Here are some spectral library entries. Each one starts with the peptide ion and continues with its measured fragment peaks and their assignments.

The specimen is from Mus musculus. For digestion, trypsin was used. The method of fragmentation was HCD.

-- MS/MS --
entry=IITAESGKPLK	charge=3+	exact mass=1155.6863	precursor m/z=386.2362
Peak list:
101.071[21.8]
102.055[19.0] [imm E]
110.072[40.6]
128.107[4.3]
129.066[7.5]
129.102[100.0] [y1-H2O]
130.086[32.4] [y1-NH3]
136.076[8.8]
140.071[5.7]
142.123[5.7]
145.097[56.6]
147.113[46.1] [y1]
155.082[4.9]
173.092[36.2]
173.129[24.9]
183.149[8.7]
185.092[4.9]
186.124[18.5]
187.144[9.3]
196.145[7.1]
197.103[4.5]
197.129[14.3]
199.181[41.1] [a2]
201.087[6.8]
201.123[5.7]
203.103[10.2]
204.135[5.1]
208.072[6.6]
209.104[4.9]
211.144[8.5]
215.139[7.1]
223.156[13.5]
225.098[47.0]
227.176[5.9] [b2]
231.098[8.6]
240.098[9.3]
251.150[20.5]
258.109[7.9]
260.197[16.1] [y2]
273.156[7.6] [SGK internal]
296.136[30.0]
337.867[8.0]
339.239[5.1] [y3-H2O]
346.224[8.9]
357.250[41.3] [y3]
359.156[5.6]
364.235[6.3]
366.141[5.7]
370.245[5.6]
370.719[5.4] [y7-H2O++]
371.229[9.2]
394.732[6.5]
397.183[6.5]
425.178[27.1]
458.779[5.2]
499.287[8.6]
517.299[9.8]
538.262[4.9]
542.367[6.6] [y5]
618.344[5.8]
629.399[19.3] [y6]
740.431[6.6] [y7-H2O]
758.441[17.4] [y7]
829.478[9.6] [y8]
P(correct): 0.99